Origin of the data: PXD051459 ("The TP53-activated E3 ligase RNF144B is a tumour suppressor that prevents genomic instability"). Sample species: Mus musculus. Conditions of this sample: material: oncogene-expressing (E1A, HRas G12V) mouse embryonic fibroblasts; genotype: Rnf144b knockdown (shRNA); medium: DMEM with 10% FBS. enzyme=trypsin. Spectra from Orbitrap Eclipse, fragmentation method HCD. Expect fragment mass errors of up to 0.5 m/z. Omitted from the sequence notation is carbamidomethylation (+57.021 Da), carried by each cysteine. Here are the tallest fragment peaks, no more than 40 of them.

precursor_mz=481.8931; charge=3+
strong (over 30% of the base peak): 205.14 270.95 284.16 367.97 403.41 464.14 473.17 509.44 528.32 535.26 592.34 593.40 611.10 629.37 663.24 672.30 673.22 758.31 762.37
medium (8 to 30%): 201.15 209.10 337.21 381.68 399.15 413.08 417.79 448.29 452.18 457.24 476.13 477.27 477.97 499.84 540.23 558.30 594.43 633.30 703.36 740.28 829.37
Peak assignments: 270.95 y2+ | 457.24 b5+ | 476.13 precursor-H2O+++ | 540.23 b6-H2O+ | 558.30 b6+ | 672.30 b7+ | 673.22 y5+
Proposed sequence: RVGSGTNVCELHD [0.99]
Bond coverage: 5 of 12; Protein: Intraflagellar transport-associated protein (Iftap, Q9CQI4); Residues: 232-244; Organism: Mus musculus; Residues whose order the peaks leave open: R1-G5, C9-L11, H12-D13